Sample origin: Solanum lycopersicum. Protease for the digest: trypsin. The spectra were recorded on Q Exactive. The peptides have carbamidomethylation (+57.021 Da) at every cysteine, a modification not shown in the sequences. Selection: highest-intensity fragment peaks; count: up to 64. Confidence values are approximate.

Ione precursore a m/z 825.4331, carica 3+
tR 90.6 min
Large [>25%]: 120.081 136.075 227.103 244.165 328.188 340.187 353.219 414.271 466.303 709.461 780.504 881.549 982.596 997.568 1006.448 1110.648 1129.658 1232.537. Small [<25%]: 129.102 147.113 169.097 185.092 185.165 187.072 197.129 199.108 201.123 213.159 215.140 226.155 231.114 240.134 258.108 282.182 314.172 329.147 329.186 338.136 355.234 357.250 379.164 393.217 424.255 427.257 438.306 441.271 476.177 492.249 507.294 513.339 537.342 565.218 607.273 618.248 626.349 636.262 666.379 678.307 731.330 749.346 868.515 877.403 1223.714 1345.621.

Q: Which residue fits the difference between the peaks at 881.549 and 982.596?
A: The step is 101.047; threonine (T) has residue mass 101.048 and matches it.

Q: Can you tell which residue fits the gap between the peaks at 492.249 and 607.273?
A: Gap of 115.024 observed, consistent with residue mass 115.027 for aspartate (D).

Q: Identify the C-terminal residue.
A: The residue is lysine (K).

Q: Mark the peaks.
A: 120.08 [immonium F]; 129.10 [y1-18]; 136.08 [immonium Y]; 147.11 [y1]; 169.10 [internal-AP]; 187.07 [internal-AD]; 199.11 [internal-EP-28]; 201.12 [b2]; 226.16 [y2-18]; 227.10 [internal-EP]; 240.13 [b3-18]; 244.17 [y2]; 258.11 [internal-QE]; 282.18 [internal-PAL]; 329.15 [internal-AQE]; 340.19 [internal-PEL]; 353.22 [internal-APAL]; 355.23 [y7(2+)]; 357.25 [y3]; 379.16 [internal-SGYA]; 441.27 [y9(2+)]; 466.30 [internal-PALAI]; 492.25 [b5]; 607.27 [b6]; 678.31 [b7]; 709.46 [y7]; 731.33 [b8-18]; 749.35 [b8]; 780.50 [y8]; 877.40 [b9]; 881.55 [y9]; 982.60 [y10]; 1006.45 [b10]; 1129.66 [y11]; 1232.54 [b12]; 1345.62 [b13]

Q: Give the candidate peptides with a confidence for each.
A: ISGYADAAQEPELFTTAPALAIPK (prob. 0.99)
Probably mixed in: IVDVLIEQNIVPGIK (2+, m/z 825.49): 213.16 [b2]; 328.19 [b3]; 414.27 [y4]; 427.26 [b4]; 513.34 [y5]; 997.57 [y9]; 1110.65 [y10]